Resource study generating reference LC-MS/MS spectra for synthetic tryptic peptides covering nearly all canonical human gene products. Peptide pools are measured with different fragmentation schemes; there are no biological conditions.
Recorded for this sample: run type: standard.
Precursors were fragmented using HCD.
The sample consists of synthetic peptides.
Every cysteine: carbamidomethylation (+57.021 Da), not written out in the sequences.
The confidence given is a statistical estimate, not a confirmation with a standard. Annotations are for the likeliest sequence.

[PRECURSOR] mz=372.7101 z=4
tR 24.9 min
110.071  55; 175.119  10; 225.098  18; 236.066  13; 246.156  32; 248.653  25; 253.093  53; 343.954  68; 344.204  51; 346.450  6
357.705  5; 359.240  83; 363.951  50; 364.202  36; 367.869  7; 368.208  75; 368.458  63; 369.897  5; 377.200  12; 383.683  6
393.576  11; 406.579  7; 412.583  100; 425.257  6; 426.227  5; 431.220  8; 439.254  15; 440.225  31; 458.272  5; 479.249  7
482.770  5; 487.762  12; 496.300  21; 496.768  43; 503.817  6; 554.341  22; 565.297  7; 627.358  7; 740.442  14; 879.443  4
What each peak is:
m/z 175.119: y(1)
m/z 246.156: y(2)
m/z 359.240: y(3)
m/z 496.300: y(4)
m/z 248.653: y(4)++
m/z 503.817: y(9)++
m/z 554.341: y(10)++
m/z 369.897: y(10)+++
m/z 393.576: y(11)+++
m/z 412.583: y(12)+++
m/z 458.272: y(13)+++
m/z 343.954: y(13)++++
m/z 253.093: b(2)
m/z 383.683: b(8)++
m/z 879.443: b(9)
m/z 440.225: b(9)++
m/z 496.768: b(10)++
m/z 565.297: b(11)++
m/z 377.200: b(11)+++
m/z 431.220: b(9)-H2O++
m/z 487.762: b(10)-H2O++
m/z 225.098: a(2)
m/z 368.208: precursor-H2O++++
m/z 368.458: precursor-NH3++++
m/z 110.071: immonium H
m/z 344.204: y(13)++++ isotope
Proposed peptide: DHGATGRALLHLAR
Match probability: 99%
Modified residues: none
Elemental formula: C63H106N24O18
Bonds covered: 11 of 13
Order not fixed by the main ion series: G6-A8